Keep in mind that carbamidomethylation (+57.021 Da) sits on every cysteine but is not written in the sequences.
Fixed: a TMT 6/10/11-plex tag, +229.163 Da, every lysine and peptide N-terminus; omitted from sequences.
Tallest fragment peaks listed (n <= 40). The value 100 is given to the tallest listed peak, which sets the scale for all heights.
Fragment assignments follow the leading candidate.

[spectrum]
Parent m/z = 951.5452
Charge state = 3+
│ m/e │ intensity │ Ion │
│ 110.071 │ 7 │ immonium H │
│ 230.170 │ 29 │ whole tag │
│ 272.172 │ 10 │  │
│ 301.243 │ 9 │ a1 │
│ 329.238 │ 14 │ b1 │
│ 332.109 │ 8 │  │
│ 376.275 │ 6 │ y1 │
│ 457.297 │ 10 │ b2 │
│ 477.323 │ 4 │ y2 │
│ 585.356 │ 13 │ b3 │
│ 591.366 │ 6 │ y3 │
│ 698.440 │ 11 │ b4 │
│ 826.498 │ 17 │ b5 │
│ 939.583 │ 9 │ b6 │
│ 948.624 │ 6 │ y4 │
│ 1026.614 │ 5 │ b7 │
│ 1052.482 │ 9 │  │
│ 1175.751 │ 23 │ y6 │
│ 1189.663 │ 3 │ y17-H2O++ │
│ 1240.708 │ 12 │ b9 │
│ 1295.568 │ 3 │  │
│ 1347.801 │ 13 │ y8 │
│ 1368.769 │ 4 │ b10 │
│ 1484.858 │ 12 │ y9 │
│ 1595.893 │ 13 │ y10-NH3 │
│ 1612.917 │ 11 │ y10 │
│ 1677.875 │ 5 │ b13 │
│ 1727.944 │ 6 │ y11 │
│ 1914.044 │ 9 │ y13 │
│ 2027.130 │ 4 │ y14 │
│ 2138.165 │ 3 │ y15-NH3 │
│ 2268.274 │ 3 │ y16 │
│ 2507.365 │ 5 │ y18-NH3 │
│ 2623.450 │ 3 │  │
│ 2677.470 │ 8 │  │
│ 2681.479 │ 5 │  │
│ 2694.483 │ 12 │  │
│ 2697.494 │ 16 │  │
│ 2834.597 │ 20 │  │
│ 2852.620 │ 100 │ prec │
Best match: VQQLQISVDQHGDNLKNTK 0.99
Modified residues: only the fixed ones | Formula: C115[13C]12H213N32[15N]3O38 | Precursor error: +0.5 ppm | Explained intensity: 80% | Protein match: Keratin, type II cytoskeletal 4 (KRT4, P19013) | Location: 334-352 | Protein's organism: Homo sapiens | Neutral mass: 2851.614 Da | Order not fixed by the main ion series: G12-D13, N14-L15

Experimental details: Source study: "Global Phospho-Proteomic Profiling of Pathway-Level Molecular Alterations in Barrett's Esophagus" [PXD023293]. Taxon: Homo sapiens. Digestion enzyme: trypsin. Source instrument: Q Exactive HF-X. Where isotope peaks gave a fragment's charge, it was converted to its singly charged m/z.